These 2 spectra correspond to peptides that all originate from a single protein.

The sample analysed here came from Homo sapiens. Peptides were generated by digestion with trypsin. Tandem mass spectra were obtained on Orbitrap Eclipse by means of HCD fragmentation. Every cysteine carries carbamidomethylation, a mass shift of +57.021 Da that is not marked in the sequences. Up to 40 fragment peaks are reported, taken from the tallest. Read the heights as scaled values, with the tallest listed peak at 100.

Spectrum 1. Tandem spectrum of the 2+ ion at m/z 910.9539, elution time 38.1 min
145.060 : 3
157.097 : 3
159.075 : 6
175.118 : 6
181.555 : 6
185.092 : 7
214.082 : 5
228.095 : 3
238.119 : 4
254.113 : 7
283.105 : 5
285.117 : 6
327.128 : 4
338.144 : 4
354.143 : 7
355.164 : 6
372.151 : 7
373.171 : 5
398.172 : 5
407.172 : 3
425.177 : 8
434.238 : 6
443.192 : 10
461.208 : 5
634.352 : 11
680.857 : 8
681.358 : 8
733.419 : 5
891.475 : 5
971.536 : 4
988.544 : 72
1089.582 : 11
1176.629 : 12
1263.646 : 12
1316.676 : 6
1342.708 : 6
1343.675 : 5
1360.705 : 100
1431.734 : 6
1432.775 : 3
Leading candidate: ASGSSAPSSTPGTVSLSTAR
Probability: 0.99
Marked peaks: y1 (175.12), y4 (434.24), y6 (634.35), y7 (733.42), y9 (891.48), y10 (988.54), y11 (1089.58), y12 (1176.63), y13 (1263.65), y14 (1360.71), y14^2 (680.86), y15 (1431.73), b2 (159.08), y14-H2O (1342.71), y14-NH3 (1343.68), b4-H2O (285.12), b5-H2O (372.15), b6-H2O (443.19), SG internal (145.06), PS-CO internal (157.10), PS internal (185.09), PSST internal (373.17), y14^2+i (681.36)

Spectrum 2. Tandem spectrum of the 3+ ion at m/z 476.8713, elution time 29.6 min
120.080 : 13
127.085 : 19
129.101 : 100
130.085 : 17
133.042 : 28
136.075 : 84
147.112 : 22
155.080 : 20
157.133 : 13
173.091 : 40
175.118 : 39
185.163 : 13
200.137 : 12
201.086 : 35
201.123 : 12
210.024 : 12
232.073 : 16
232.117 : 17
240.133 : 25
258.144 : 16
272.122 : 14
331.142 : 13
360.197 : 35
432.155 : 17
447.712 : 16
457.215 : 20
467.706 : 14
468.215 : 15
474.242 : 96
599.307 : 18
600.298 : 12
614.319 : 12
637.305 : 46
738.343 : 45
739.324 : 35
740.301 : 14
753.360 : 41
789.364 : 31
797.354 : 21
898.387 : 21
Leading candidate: AEACVCTYNGQR
Probability: 0.99
Marked peaks: y1 (175.12), y3 (360.20), y4 (474.24), y5 (637.31), y6 (738.34), y7 (898.39), b2 (201.09), b3 (272.12), b4 (432.16), y4-NH3 (457.22), a2 (173.09), AC internal (232.07), ACV internal (331.14), imm C(cam) (133.04), imm Y (136.08)

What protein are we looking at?
Mucin-5AC (MUC5AC, P98088).